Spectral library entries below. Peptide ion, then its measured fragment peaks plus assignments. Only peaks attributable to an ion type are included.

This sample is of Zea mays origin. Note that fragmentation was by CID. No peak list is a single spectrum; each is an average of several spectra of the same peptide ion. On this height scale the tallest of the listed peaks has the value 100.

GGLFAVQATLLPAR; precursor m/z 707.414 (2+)
[228.130, 6] <b3>|[343.202, 28] <y3>|
[347.199, 8] <a4>|[375.195, 9] <b4>|
[418.238, 17] <a5>|[446.232, 28] <b5>|
[456.285, 18] <y4>|[517.305, 15] <a6>|
[527.291, 4] <b6-H2O>|[545.300, 17] <b6>|
[569.367, 17] <y5>|[593.840, 4] <y11++>|
[670.414, 47] <y6>|[673.356, 8] <b7>|
[741.450, 68] <y7>|[744.390, 7] <b8>|
[851.496, 4] <y8-H2O>|[852.482, 7] <y8-NH3>|
[869.508, 100] <y8>|[940.513, 6] <b10-H2O>|
[968.575, 51] <y9>|[1022.587, 3] <y10-NH3>|
[1039.611, 40] <y10>|[1186.683, 5] <y11>
ID confidence: 99%

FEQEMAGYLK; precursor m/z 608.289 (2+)
[249.118, 14] <a2>|[277.111, 15] <b2>|
[405.175, 23] <b3>|[461.719, 20] <y8-NH3++>|
[480.275, 31] <y4>|[534.216, 17] <b4>|
[551.309, 43] <y5>|[599.285, 25] <precursor-H2O++>|
[682.350, 74] <y6>|[811.392, 100] <y7>|
[922.417, 47] <y8-NH3>|[939.451, 76] <y8>|
[1068.482, 17] <y9>
ID confidence: 99%

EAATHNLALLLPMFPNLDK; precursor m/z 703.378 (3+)
[461.234, 12] <b9++>|[481.237, 34] <y8++>|
[517.774, 9] <b10++>|[537.780, 8] <y9++>|
[586.311, 19] <y5>|[624.266, 8] <b6>|
[733.375, 16] <y6>|[737.350, 7] <b7>|
[808.387, 24] <b8>|[864.412, 10] <y7>|
[903.466, 12] <b9-H2O>|[921.465, 45] <b9>|
[961.467, 100] <y8>|[1006.554, 5] <a10>|
[1034.547, 35] <b10>|[1074.544, 6] <y9>|
[1147.627, 13] <b11>
ID confidence: 99%